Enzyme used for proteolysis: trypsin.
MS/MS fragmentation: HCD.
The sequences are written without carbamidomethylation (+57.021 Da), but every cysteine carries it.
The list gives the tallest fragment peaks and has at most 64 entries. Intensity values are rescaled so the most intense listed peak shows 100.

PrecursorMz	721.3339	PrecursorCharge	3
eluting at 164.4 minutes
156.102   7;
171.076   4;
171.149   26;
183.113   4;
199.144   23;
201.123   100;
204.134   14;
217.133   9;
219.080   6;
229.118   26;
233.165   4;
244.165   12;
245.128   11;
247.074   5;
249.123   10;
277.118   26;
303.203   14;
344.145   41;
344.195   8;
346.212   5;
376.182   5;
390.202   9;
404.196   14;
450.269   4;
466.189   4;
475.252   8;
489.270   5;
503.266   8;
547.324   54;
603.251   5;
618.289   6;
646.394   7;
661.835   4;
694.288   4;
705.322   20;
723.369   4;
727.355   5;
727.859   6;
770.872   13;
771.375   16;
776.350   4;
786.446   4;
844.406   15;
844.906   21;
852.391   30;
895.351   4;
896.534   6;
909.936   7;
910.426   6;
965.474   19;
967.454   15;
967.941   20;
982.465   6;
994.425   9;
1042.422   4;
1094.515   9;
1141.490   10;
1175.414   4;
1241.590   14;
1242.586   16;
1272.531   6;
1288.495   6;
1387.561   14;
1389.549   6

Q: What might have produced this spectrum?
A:
- DIDMFSMCEHHLVPFVGK (prob. 99%)

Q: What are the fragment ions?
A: 204.13 is y2 | 303.20 is y3 | 450.27 is y4 | 547.32 is y5 | 646.39 is y6 | 896.53 is y8 | 661.84 is y11 2+ | 727.36 is y12 2+ | 770.87 is y13 2+ | 844.41 is y14 2+ | 909.94 is y15 2+ | 229.12 is b2 | 344.15 is b3 | 201.12 is a2 | 217.13 is int. PF-CO | 219.08 is int. SM | 245.13 is int. PF | 247.07 is int. DM | 344.20 is int. VPF | 727.86 is y12 2+ isotope | 771.38 is y13 2+ isotope | 844.91 is y14 2+ isotope

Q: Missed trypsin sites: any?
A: No.

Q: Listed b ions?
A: b2 and b3.

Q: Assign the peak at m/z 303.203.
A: What appears at m/z 303.203 is y3, namely the last 3 residues (VGK), charge 1+.